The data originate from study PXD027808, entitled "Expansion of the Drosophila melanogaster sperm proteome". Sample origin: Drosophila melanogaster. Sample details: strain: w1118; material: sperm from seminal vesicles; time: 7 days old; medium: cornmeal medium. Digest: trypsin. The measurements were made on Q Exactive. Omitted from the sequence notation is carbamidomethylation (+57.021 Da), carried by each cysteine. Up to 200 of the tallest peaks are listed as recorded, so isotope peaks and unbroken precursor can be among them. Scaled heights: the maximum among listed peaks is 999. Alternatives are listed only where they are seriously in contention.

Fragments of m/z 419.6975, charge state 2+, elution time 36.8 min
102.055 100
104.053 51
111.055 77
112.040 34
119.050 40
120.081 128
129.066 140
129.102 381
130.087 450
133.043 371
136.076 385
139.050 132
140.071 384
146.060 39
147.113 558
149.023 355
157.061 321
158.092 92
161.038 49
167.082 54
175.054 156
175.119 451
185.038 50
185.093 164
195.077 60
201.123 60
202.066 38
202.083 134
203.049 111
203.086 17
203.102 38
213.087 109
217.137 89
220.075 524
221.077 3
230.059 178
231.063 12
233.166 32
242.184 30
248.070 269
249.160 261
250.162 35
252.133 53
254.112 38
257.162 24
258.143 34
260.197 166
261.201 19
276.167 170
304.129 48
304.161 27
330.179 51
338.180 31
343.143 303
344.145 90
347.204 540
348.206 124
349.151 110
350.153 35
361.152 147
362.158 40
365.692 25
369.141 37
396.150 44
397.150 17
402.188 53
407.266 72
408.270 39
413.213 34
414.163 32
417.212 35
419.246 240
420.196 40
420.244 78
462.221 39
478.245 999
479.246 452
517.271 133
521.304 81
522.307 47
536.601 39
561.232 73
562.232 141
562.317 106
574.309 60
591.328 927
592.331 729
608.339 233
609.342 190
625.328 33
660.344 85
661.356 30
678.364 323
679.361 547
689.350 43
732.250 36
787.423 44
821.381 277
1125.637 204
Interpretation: CSLMATR - 0.99
Molecular formula: C32H59N11O11S2 | Monoisotopic mass: 837.3837 Da | Mass error: -3.9 ppm | Explained intensity: 45% | Measured neutral mass: 837.380 Da | Stretches of unproven order: none
What each peak is:
| m/z | ion |
|---|---|
| 104.05 | imm. M |
| 133.04 | a1 |
| 158.09 | y1-NH3 |
| 175.12 | y1 |
| 201.12 | SL internal |
| 203.09 | MA internal |
| 220.08 | a2 |
| 221.08 | a2+i |
| 230.06 | b2-H2O |
| 231.06 | b2-H2O+i |
| 248.07 | b2 |
| 276.17 | y2 |
| 330.18 | y3-NH3 |
| 343.14 | b3-H2O |
| 344.15 | b3-H2O+i |
| 347.20 | y3 |
| 348.21 | y3+i |
| 361.15 | b3 |
| 362.16 | b3+i |
| 478.25 | y4 |
| 479.25 | y4+i |
| 591.33 | y5 |
| 592.33 | y5+i |
| 660.34 | y6-H2O |
| 678.36 | y6 |